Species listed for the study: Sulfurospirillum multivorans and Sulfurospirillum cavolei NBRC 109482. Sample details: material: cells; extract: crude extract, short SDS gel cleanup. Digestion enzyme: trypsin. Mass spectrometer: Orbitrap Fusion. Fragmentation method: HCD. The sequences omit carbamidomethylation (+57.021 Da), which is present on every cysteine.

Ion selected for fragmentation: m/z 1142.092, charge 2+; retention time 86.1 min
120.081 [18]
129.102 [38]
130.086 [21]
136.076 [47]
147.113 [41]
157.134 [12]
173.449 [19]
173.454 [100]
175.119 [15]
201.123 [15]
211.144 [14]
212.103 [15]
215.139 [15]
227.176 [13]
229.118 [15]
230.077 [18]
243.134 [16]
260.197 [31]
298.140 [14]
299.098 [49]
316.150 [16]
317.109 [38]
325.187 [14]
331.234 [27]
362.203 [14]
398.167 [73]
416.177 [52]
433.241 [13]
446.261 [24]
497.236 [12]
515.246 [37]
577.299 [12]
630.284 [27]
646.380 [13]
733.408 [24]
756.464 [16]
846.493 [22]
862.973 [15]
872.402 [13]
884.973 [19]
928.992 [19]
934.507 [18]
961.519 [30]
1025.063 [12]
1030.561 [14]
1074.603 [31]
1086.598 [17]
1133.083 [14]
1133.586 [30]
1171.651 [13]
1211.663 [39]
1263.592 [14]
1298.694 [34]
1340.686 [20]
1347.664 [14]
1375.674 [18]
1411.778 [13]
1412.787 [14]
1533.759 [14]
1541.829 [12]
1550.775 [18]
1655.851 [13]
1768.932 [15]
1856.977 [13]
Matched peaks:
m/z 147.11: y1 +K
m/z 260.20: y2 +I
m/z 331.23: y3 +A
m/z 446.26: y4 +D
m/z 646.38: y6 +SI
m/z 733.41: y7 +S
m/z 846.49: y8 +L
m/z 961.52: y9 +D
m/z 1074.60: y10 +L
m/z 1211.66: y11 +H
m/z 1298.69: y12 +S
m/z 1411.78: y13 +L
m/z 1655.85: y15 +DE
m/z 1768.93: y16 +L
m/z 884.97: y16²⁺
m/z 934.51: y17²⁺ +V
m/z 230.08: b2 +DN
m/z 317.11: b3 +S
m/z 416.18: b4 +V
m/z 515.25: b5 +V
m/z 872.40: b8 +LDE
m/z 1550.78: b14
m/z 129.10: y1-H2O
m/z 130.09: y1-NH3
m/z 299.10: b3-H2O
m/z 398.17: b4-H2O
m/z 497.24: b5-H2O
m/z 1133.08: precursor-H2O²⁺
m/z 1133.59: precursor-NH3²⁺
m/z 201.12: internal LS
m/z 215.14: internal EL-CO
m/z 229.12: internal LD
m/z 243.13: internal EL
m/z 298.14: internal DLS-H2O
m/z 316.15: internal DLS
m/z 1412.79: y13+i
Proposed peptide: DNSVVLDELSHLDLSSIDAIK, secure, 99%
Modified residues: none; Chemical formula: C98H163N25O37; Calculated monoisotopic mass: 2282.1642 Da; Explained intensity: 63%; Bonds covered: 17 of 20; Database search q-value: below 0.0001